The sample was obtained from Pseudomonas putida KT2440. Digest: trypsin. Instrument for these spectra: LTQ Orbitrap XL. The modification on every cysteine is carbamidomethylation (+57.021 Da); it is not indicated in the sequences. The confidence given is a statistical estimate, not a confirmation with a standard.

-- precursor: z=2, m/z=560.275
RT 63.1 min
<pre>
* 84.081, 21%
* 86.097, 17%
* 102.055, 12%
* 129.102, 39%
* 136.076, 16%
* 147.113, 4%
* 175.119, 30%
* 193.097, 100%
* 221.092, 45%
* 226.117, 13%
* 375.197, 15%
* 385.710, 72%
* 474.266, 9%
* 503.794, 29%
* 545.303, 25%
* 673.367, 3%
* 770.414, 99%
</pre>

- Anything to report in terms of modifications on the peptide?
  No modifications to list.

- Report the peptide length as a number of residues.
  It has 10 residues.

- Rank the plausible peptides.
  GYEPQAVAER
Chance of being right: 0.99
Next best: -

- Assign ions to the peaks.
  y1: 175.119
y3: 375.197
y4: 474.266
y5: 545.303
y6: 673.367
y7: 770.414
y7++: 385.710
b2: 221.092
a2: 193.097
int PQ: 226.117
Imm-E: 102.055
Imm-Y: 136.076

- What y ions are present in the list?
  y1, y3, y4, y5, y6 and y7.

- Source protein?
  5-oxoprolinase subunit A 1 (pxpA1, Q88IS9), residues 187 to 196.

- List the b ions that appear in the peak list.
  b2.

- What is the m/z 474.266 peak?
  What appears at m/z 474.266 is y4, namely the last 4 residues (VAER), charge 1+.